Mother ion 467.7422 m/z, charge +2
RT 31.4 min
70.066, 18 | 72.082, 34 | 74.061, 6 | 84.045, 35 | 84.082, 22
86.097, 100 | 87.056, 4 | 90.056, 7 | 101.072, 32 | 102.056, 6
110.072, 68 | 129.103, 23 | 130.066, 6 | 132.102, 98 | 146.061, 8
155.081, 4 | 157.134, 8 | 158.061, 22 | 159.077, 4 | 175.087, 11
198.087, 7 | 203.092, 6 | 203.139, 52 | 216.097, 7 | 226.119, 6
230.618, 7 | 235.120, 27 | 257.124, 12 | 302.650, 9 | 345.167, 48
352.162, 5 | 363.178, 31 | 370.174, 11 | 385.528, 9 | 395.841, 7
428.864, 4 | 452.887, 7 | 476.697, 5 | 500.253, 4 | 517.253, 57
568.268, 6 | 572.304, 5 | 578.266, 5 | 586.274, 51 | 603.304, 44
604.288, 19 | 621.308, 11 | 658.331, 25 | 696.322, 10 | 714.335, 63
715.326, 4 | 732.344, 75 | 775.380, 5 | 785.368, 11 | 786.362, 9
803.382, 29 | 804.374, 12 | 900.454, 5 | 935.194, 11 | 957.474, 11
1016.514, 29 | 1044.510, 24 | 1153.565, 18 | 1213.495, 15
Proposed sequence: HPQPGSQAL (very strong, 99%)
Mods: none
Molecular formula: C40H63N13O13
Precursor mass error: +3.2 ppm
Cleavages seen: 7 of 8
Species: Homo sapiens
Neutral mass: 933.470 Da
Annotated peaks:
70.066, 18 (Imm-P) | 72.082, 34 (n/a) | 74.061, 6 (n/a) | 84.045, 35 (Imm-Q-NH3) | 84.082, 22 (n/a)
86.097, 100 (Imm-L/I) | 87.056, 4 (n/a) | 90.056, 7 (n/a) | 101.072, 32 (Imm-Q) | 102.056, 6 (n/a)
110.072, 68 (Imm-H) | 129.103, 23 (n/a) | 130.066, 6 (n/a) | 132.102, 98 (y_1) | 146.061, 8 (n/a)
155.081, 4 (int(PG)) | 157.134, 8 (n/a) | 158.061, 22 (n/a) | 159.077, 4 (n/a) | 175.087, 11 (n/a)
198.087, 7 (int(SQ-H2O)) | 203.092, 6 (n/a) | 203.139, 52 (y_2) | 216.097, 7 (int(SQ)) | 226.119, 6 (int(PQ))
230.618, 7 (b_4^2) | 235.120, 27 (b_2) | 257.124, 12 (n/a) | 302.650, 9 (b_6^2) | 345.167, 48 (b_3-H2O)
352.162, 5 (n/a) | 363.178, 31 (b_3) | 370.174, 11 (int(QPGS)) | 385.528, 9 (n/a) | 395.841, 7 (n/a)
428.864, 4 (n/a) | 452.887, 7 (n/a) | 476.697, 5 (n/a) | 500.253, 4 (n/a) | 517.253, 57 (b_5)
568.268, 6 (n/a) | 572.304, 5 (y_6) | 578.266, 5 (n/a) | 586.274, 51 (b_6-H2O) | 603.304, 44 (n/a)
604.288, 19 (b_6) | 621.308, 11 (n/a) | 658.331, 25 (n/a) | 696.322, 10 (n/a) | 714.335, 63 (b_7-H2O)
715.326, 4 (n/a) | 732.344, 75 (b_7) | 775.380, 5 (n/a) | 785.368, 11 (b_8-H2O) | 786.362, 9 (b_8-NH3)
803.382, 29 (b_8) | 804.374, 12 (n/a) | 900.454, 5 (n/a) | 935.194, 11 (n/a) | 957.474, 11 (n/a)
1016.514, 29 (n/a) | 1044.510, 24 (n/a) | 1153.565, 18 (n/a) | 1213.495, 15 (n/a)

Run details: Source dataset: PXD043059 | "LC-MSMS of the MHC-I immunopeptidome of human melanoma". Sample: Homo sapiens. The samples were not digested with a protease. Measured on orbitrap.